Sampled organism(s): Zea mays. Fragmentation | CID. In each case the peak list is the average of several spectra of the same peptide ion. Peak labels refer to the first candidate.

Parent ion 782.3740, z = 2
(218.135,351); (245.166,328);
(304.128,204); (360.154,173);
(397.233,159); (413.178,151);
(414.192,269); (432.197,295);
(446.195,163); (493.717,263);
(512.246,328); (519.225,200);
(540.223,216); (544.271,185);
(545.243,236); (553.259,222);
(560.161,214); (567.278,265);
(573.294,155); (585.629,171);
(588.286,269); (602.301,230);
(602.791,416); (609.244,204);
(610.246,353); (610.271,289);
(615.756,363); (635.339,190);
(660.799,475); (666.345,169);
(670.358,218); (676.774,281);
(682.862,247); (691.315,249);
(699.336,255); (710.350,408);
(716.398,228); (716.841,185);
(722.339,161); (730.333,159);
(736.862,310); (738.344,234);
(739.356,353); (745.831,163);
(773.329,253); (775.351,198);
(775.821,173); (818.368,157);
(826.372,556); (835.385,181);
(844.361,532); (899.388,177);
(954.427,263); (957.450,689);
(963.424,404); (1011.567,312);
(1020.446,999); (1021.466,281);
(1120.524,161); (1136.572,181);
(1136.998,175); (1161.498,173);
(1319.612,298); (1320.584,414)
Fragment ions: 553.259 is y4; 666.345 is y5 +L; 826.372 is y6 +C(cam); 963.424 is y7 +H; 1020.446 is y8 +G; 567.278 is y9^2 +L; 602.791 is y10^2 +A; 1319.612 is y11 +D; 716.841 is y12^2 +I; 360.154 is b3 +MID; 544.271 is b5 +AL; 738.344 is b7 +GH; 413.178 is b4-H2O; 710.350 is a7; 1021.466 is y8 isotope
Candidates:
1. MIDALGHC(cam)LNTYR - 0.99
Calculated monoisotopic mass: 1562.7334 Da; Backbone bonds with an ion: 9 of 12; Stretches of unproven order: N10-R13